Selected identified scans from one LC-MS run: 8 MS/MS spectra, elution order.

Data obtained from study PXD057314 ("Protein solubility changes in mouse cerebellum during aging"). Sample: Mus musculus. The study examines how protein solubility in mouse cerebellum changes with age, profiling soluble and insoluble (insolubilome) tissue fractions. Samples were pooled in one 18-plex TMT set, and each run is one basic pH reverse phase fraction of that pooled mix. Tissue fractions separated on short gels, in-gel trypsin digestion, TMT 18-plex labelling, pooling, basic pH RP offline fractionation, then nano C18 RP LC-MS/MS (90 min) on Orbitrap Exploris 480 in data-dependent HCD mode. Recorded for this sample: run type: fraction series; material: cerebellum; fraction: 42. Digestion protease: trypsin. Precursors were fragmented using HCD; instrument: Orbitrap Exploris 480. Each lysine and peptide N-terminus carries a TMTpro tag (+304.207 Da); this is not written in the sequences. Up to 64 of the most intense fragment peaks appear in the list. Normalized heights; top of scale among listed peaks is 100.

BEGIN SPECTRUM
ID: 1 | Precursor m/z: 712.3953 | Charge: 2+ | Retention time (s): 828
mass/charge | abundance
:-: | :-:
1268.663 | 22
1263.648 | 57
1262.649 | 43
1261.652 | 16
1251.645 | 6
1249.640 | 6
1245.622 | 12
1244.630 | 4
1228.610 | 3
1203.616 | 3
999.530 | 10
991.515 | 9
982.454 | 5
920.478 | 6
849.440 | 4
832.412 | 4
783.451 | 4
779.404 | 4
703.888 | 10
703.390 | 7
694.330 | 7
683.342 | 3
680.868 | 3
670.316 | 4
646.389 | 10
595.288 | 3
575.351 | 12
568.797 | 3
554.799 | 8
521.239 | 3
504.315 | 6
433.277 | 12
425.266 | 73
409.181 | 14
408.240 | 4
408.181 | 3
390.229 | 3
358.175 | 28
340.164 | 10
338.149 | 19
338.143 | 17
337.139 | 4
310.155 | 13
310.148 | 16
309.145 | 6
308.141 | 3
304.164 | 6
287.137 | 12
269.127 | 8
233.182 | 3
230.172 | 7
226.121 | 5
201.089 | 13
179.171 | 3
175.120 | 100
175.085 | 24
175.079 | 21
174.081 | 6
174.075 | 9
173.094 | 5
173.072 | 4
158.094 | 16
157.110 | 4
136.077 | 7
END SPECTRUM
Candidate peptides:
1. QAAAHTDHLR (confidence 99%)
Annotation:
175.120 y1
425.266 y3
849.440 y7
920.478 y8
991.515 y9
433.277 b1
504.315 b2
575.351 b3
646.389 b4
783.451 b5
999.530 b7
568.797 b8(2+)
157.110 y1-18
158.094 y1-17
408.240 y3-17
832.412 y7-17
703.390 p-18(2+)
703.888 p-17(2+)
310.155 int AHT

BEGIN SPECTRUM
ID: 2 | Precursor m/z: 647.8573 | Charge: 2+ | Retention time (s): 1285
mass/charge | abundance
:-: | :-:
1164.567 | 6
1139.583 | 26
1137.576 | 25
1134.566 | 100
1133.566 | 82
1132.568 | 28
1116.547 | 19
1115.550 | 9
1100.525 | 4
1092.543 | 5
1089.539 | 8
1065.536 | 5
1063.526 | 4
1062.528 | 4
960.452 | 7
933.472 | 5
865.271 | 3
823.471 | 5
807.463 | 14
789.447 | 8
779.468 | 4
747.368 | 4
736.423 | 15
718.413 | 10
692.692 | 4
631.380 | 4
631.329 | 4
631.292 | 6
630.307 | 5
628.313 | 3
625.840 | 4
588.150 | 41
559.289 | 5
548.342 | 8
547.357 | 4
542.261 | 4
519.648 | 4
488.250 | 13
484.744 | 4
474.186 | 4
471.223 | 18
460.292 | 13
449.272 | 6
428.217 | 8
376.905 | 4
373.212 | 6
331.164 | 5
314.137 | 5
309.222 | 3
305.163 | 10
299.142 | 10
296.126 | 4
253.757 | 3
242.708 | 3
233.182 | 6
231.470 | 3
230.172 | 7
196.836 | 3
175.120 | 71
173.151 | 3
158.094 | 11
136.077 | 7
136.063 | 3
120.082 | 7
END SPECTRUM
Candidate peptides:
1. GSVTSAPTDR (confidence 99%)
Annotation:
175.120 y1
488.250 y4
559.289 y5
747.368 y7
933.472 y9
449.272 b2
548.342 b3
736.423 b5
807.463 b6
158.094 y1-17
471.223 y4-17
542.261 y5-17
628.313 y6-18
631.380 b4-18
718.413 b5-18
789.447 b6-18
779.468 a6
296.126 int PTD-18
314.137 int PTD

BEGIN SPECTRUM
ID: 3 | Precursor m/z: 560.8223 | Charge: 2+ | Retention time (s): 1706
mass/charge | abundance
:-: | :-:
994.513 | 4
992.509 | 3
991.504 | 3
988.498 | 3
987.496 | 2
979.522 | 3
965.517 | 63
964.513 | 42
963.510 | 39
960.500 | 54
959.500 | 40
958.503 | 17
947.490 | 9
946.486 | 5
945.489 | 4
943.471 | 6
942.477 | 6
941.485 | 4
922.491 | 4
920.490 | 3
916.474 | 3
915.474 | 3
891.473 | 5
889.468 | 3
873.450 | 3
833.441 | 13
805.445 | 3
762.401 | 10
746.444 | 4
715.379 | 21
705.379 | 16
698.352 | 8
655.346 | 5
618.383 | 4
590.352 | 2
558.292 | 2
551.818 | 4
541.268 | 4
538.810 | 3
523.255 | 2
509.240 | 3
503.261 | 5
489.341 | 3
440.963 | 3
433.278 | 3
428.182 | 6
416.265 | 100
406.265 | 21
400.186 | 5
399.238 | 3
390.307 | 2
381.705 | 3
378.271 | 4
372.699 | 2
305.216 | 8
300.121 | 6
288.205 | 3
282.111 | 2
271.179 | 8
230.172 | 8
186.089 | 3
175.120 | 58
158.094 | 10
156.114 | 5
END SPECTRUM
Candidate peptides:
1. TPSDGALR (confidence 99%)
Annotation:
175.120 y1
288.205 y2
416.265 y4
715.379 y7
406.265 b1
590.352 b3
705.379 b4
762.401 b5
833.441 b6
158.094 y1-17
271.179 y2-17
399.238 y4-17
698.352 y7-17
378.271 a1
805.445 a6
551.818 p-18(2+)
282.111 int PSD-18
300.121 int PSD
428.182 int PSDGA
541.268 int PSDGAL
305.216 tag ion

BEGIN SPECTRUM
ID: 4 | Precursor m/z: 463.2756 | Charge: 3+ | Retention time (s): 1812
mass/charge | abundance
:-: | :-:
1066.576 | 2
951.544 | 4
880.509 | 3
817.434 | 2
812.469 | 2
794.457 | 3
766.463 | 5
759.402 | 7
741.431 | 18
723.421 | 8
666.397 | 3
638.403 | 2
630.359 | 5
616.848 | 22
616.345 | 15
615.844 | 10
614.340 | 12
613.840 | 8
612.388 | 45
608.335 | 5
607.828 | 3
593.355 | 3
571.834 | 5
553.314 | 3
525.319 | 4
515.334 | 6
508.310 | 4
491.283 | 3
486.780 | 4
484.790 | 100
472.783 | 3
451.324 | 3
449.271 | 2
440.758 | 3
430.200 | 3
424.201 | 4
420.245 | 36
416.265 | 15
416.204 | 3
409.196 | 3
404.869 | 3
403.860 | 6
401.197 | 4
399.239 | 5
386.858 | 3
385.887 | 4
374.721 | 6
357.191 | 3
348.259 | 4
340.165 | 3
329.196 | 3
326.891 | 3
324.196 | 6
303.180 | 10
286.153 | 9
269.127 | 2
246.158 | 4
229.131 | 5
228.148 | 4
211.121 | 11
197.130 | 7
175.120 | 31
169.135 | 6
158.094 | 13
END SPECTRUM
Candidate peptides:
1. DAREPVIGAR (confidence 99%)
Annotation:
175.120 y1
246.158 y2
303.180 y3
416.265 y4
515.334 y5
612.388 y6
741.431 y7
449.271 y8(2+)
484.790 y9(2+)
420.245 b1
491.283 b2
324.196 b3(2+)
486.780 b6(2+)
571.834 b8(2+)
158.094 y1-17
228.148 y2-18
229.131 y2-17
286.153 y3-17
399.239 y4-17
723.421 y7-18
880.509 y8-17
440.758 y8-17(2+)
951.544 y9-17
630.359 b3-17
759.402 b4-17
169.135 int PV-28
197.130 int PV
357.191 int ARE

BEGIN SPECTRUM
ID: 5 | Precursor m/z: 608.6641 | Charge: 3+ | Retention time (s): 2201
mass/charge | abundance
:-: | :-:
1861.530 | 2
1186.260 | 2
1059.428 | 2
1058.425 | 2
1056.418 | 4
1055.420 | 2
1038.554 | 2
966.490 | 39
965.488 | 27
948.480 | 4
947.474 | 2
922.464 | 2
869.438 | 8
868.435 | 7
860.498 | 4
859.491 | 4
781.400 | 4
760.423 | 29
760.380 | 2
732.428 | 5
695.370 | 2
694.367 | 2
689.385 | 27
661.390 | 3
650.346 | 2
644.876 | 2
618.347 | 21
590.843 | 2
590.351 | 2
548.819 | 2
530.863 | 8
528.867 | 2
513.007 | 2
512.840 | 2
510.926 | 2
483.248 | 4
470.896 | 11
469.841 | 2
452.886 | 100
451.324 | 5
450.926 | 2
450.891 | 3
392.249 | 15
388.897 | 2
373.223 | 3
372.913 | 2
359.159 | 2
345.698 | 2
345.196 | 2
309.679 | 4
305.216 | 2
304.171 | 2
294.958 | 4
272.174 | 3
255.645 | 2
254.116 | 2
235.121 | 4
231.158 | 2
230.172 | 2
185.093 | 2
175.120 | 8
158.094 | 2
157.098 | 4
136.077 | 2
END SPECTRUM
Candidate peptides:
1. SPEAAVPSSSPHTPR (confidence 99%)
Annotation:
175.120 y1
272.174 y2
373.223 y3
255.645 y4(2+)
304.171 y5(2+)
694.367 y6
781.400 y7
868.435 y8
965.488 y9
483.248 y9(2+)
392.249 b1
618.347 b3
689.385 b4
760.423 b5
859.491 b6
158.094 y1-17
947.474 y9-18
590.351 a3
661.390 a4
732.428 a5
359.159 int PSSS
305.216 tag ion
860.498 b6+i

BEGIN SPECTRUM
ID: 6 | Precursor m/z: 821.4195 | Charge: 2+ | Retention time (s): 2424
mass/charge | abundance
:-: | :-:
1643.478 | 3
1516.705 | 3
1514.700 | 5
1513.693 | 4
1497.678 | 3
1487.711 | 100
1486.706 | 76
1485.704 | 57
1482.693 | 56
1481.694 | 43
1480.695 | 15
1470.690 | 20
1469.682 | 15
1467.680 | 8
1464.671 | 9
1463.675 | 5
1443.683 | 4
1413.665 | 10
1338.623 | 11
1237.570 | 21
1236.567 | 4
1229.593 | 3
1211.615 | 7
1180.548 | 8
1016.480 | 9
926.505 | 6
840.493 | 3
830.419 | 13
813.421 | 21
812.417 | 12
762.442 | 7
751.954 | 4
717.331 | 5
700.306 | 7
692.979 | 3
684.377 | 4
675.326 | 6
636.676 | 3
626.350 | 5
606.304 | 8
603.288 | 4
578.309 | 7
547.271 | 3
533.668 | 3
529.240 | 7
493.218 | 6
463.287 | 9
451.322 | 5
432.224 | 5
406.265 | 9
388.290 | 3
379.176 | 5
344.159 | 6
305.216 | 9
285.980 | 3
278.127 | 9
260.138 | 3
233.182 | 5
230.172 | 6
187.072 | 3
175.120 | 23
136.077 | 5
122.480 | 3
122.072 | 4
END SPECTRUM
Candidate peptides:
1. TGYGEINGNAGER (confidence 99%)
Annotation:
175.120 y1
432.224 y4
603.288 y6
717.331 y7
830.419 y8
1016.480 y10
1236.567 y12
406.265 b1
463.287 b2
626.350 b3
812.417 b5
344.159 y3-17
529.240 y5-17
700.306 y7-17
136.077 immonium Y
305.216 tag ion

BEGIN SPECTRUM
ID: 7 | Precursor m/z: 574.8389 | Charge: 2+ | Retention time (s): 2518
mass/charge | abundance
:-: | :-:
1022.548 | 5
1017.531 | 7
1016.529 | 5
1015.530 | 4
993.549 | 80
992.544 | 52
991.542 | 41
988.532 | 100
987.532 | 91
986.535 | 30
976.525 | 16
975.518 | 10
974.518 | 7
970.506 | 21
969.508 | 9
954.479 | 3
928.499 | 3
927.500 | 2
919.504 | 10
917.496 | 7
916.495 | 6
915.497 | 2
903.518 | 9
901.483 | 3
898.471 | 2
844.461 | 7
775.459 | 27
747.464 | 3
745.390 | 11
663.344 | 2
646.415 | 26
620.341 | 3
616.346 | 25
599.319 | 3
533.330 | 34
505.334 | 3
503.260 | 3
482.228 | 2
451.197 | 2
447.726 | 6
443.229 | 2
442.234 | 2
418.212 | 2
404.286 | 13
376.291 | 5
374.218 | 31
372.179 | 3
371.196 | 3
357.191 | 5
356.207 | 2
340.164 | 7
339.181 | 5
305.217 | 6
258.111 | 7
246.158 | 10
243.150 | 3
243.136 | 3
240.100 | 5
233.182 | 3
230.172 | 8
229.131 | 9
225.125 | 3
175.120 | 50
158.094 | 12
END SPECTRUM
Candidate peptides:
1. VEIEQAR (confidence 99%)
Annotation:
175.120 y1
246.158 y2
374.218 y3
503.260 y4
616.346 y5
745.390 y6
404.286 b1
533.330 b2
646.415 b3
775.459 b4
903.518 b5
158.094 y1-17
229.131 y2-17
356.207 y3-18
357.191 y3-17
599.319 y5-17
376.291 a1
505.334 a2
747.464 a4
371.196 int IEQ
372.179 int EIE
442.234 int IEQA
305.217 tag ion

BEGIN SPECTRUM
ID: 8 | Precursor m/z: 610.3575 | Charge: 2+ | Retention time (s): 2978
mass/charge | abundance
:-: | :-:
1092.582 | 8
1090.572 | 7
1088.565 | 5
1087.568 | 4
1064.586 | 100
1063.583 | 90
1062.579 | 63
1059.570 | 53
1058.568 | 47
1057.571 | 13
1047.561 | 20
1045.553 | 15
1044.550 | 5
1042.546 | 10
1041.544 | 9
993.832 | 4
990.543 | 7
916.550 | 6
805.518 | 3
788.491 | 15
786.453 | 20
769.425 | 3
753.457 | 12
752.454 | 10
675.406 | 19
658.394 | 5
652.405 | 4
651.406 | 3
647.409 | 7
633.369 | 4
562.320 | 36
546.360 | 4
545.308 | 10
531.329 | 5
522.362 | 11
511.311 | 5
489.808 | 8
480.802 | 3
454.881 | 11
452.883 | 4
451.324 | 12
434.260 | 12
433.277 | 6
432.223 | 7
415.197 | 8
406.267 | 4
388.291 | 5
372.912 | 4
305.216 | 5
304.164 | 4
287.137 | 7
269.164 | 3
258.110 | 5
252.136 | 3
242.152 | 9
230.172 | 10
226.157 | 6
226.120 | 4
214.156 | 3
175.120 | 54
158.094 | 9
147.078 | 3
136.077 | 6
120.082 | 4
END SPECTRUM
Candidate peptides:
1. EQILQER (confidence 99%)
Annotation:
175.120 y1
304.164 y2
432.223 y3
545.308 y4
658.394 y5
786.453 y6
434.260 b1
562.320 b2
675.406 b3
788.491 b4
916.550 b5
158.094 y1-17
287.137 y2-17
415.197 y3-17
769.425 y6-17
406.267 a1
647.409 a3
305.216 tag ion